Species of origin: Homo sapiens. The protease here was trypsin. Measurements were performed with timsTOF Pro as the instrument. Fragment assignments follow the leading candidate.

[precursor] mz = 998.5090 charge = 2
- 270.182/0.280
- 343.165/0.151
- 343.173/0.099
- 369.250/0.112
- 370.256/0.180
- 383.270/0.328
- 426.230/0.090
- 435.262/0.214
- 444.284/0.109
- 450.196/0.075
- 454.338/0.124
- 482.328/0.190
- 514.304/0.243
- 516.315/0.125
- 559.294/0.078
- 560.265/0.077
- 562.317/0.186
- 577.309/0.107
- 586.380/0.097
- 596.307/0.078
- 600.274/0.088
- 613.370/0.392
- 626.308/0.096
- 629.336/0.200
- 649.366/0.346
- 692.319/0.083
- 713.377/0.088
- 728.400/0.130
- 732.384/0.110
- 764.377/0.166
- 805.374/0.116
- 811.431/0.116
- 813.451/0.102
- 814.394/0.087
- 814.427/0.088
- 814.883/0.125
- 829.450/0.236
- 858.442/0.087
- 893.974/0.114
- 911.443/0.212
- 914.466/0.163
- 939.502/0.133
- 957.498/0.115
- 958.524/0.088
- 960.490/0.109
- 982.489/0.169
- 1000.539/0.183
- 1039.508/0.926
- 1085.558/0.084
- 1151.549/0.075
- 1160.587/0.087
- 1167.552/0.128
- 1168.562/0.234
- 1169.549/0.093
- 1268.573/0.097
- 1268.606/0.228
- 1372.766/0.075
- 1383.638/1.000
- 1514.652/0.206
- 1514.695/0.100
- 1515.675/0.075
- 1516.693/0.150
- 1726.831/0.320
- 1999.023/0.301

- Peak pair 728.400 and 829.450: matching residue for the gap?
  The residue matching the gap of 101.050 is threonine (T), residue mass 101.048.

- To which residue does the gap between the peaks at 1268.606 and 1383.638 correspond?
  The residue mass of aspartate (D) is 115.027, which matches the gap of 115.032.

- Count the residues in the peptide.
  Residues: 19.

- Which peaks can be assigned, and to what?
  y13+ (1383.638) | y10+ (1039.508) | b6+ (613.370) | y16+ (1726.831) | b3+ (270.182) | b8+ (829.450) | y12+ (1268.606) | y8+ (911.443) | b5+ (482.328) | y5+ (562.317) | y9+ (982.489) | y7+ (764.377) | b9-H2O+ (939.502) | b7+ (728.400) | y11+ (1167.552) | a5+ (454.338) | y15-H2O++ (805.374) | b8-H2O+ (811.431) | b9+ (957.498) | b4+ (369.250) | y14+ (1514.695) | y12-NH3++ (626.308) | y15++ (814.394) | b11+ (1085.558) | y13++ (692.319)

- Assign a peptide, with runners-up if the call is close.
  VAVVLMDTQGAFDSQSTVK - 99%

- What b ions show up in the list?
  b3, b4, b5, b6, b7, b8, b9 and b11.